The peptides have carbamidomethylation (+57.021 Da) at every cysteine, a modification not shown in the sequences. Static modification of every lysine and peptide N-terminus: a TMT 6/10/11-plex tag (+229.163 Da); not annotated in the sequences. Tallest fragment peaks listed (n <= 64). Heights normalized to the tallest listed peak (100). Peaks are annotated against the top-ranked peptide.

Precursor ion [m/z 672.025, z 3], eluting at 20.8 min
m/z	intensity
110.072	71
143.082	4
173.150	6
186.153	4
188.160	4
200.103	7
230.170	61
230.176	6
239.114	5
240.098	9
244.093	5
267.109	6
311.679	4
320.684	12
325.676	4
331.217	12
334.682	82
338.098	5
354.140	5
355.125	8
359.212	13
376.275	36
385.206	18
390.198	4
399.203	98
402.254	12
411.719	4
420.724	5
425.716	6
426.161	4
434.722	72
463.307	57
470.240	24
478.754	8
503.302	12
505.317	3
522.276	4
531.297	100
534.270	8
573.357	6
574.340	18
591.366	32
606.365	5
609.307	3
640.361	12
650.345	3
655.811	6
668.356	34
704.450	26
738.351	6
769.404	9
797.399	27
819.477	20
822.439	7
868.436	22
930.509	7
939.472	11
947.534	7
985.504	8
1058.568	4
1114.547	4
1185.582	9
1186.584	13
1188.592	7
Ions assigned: 376.275 [y1], 463.307 [y2], 591.366 [y3], 704.450 [y4], 819.477 [y5], 947.534 [y6], 331.217 [b1], 402.254 [b2], 531.297 [b3], 668.356 [b4], 334.682 [b4 2+], 797.399 [b5], 399.203 [b5 2+], 868.436 [b6], 434.722 [b6 2+], 939.472 [b7], 470.240 [b7 2+], 534.270 [b8 2+], 655.811 [b10 2+], 573.357 [y3-H2O], 574.340 [y3-NH3], 930.509 [y6-NH3], 1058.568 [y7-NH3], 650.345 [b4-H2O], 325.676 [b4-H2O 2+], 390.198 [b5-H2O 2+], 425.716 [b6-H2O 2+], 503.302 [a3], 640.361 [a4], 769.404 [a5], 143.082 [internal-AA], 200.103 [internal-AQ], 239.114 [internal-EH-CO], 244.093 [internal-QD], 267.109 [internal-EH], 110.072 [immonium H], 230.170 [whole tag]
Candidate peptides:
1. TAEHEAAQQDLQSK, probability 0.99
Elemental formula: C79[13C]8H142N22[15N]2O30
Share of listed intensity explained: 83%
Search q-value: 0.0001
Source protein: Kinectin (KTN1, Q86UP2)
Position in protein: 508-521
Organism: Homo sapiens
Residues the ladder does not order: none

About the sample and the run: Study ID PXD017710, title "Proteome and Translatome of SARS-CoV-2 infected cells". This sample is of Homo sapiens origin. Sample details: run type: fraction series; material: cells; fraction: 1. Proteins were subjected to digestion with trypsin. The measurements used Q Exactive HF as the mass spectrometer and HCD for fragmentation.